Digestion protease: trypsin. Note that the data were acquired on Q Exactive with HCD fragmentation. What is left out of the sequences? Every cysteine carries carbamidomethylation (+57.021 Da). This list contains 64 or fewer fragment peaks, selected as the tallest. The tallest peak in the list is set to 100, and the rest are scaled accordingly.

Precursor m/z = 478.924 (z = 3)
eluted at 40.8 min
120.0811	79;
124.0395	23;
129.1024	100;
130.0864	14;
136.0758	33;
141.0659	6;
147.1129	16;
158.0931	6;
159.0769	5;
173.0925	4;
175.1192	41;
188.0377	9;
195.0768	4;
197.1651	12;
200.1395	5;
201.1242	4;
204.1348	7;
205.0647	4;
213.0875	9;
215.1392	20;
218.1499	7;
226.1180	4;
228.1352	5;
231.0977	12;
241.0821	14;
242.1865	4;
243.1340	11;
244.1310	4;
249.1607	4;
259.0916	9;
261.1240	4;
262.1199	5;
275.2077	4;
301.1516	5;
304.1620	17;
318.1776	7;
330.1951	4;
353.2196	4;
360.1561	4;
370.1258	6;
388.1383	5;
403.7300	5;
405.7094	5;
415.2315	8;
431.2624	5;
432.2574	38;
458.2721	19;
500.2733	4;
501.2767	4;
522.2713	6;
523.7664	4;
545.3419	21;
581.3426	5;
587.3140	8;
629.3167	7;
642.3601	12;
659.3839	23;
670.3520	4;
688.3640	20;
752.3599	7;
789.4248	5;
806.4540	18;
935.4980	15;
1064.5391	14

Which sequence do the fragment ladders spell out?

The precursor ion at m/z 478.924 carries charge 3+, so its neutral mass is 1433.750 Da.

Start at 19.018 (water plus a proton) and follow the y series from the C-terminus:
y1 175.1192: +156.1014 = R
y2 304.1620: +129.0428 = E
y3 432.2574: +128.0954 = K
y4 545.3419: +113.0845 = L/I
y5 659.3839: +114.0420 = N
y6 806.4540: +147.0701 = F
y7 935.4980: +129.0440 = E
y8 1064.5391: +129.0411 = E
From the final y ion to the whole peptide (MH+): 370.22 = a stretch of undetermined residues

b series, N-terminal end first, starting from the mass of a proton (1.007):
b2 242.1865: +241.1792 = perhaps K + L/I (order unknown)
b4 500.2733: +258.0868 = perhaps E + E
b5 629.3167: +129.0434 = E

b 242.1865 plus y 1064.5391 differs from the neutral mass plus two protons by 129.04 = E

So far the sequence reads [241.1792]EEEFNLKER, with masses in place of the unread parts. Read L as L or I.

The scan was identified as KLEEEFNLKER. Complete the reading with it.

KL accounts for the 241.1792 gap (calc. 241.179).
Peptide mass: 1433.751 Da (calculated).

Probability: 99%
Fragment matches:
| m/z | ion |
|---|---|
| 120.08 | immonium F |
| 158.09 | y1-17 |
| 175.12 | y1 |
| 200.14 | int. NL-28 |
| 215.14 | int. LE-28 |
| 228.14 | int. NL |
| 231.10 | int. EE-28 |
| 241.08 | int. EE-18 |
| 242.19 | b2 |
| 243.13 | int. LE |
| 259.09 | int. EE |
| 262.12 | int. FN |
| 304.16 | y2 |
| 330.20 | y5^2 |
| 353.22 | b3-18 |
| 370.13 | int. EEE-18 |
| 388.14 | int. EEE |
| 403.73 | y6^2 |
| 415.23 | y3-17 |
| 432.26 | y3 |
| 500.27 | b4 |
| 523.77 | y8-18^2 |
| 545.34 | y4 |
| 629.32 | b5 |
| 642.36 | y5-17 |
| 659.38 | y5 |
| 789.42 | y6-17 |
| 806.45 | y6 |
| 935.50 | y7 |
| 1064.54 | y8 |